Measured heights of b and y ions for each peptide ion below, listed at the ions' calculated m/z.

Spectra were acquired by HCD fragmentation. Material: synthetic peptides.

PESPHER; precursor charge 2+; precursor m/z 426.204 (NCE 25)
175.119 11 (y1)
227.103 46 (b2)
269.640 3 (y4++)
313.156 13 (y5++)
314.135 21 (b3)
377.678 4 (y6++)
411.187 2 (b4)
441.220 4 (y3)
538.273 46 (y4)
625.305 100 (y5)
677.289 4 (b6)
754.348 44 (y6)

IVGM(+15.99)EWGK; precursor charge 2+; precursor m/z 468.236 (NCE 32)
147.113 4 (y1)
204.134 11 (y2)
213.160 19 (b2)
270.181 2 (b3)
390.214 28 (y3)
411.694 3 (y7++)
519.256 11 (y4)
666.292 4 (y5)
723.313 100 (y6)
822.381 36 (y7)

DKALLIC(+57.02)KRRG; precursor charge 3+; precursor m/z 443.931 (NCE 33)
244.129 4 (b2)
315.166 3 (b3)
395.229 4 (y6++)
451.771 15 (y7++)
508.313 38 (y8++)
543.832 100 (y9++)

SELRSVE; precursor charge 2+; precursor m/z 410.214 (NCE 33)
148.060 30 (y1)
217.082 21 (b2)
247.129 2 (y2)
486.267 11 (b4)
490.262 18 (y4)
573.299 21 (b5)
603.346 100 (y5)
672.367 9 (b6)
732.389 15 (y6)

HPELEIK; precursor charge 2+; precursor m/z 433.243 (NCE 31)
147.113 49 (y1)
235.119 42 (b2)
260.197 51 (y2)
364.162 4 (b3)
364.713 18 (y6++)
389.239 15 (y3)
477.246 12 (b4)
502.324 20 (y4)
606.288 46 (b5)
631.366 13 (y5)
719.372 10 (b6)
728.419 100 (y6)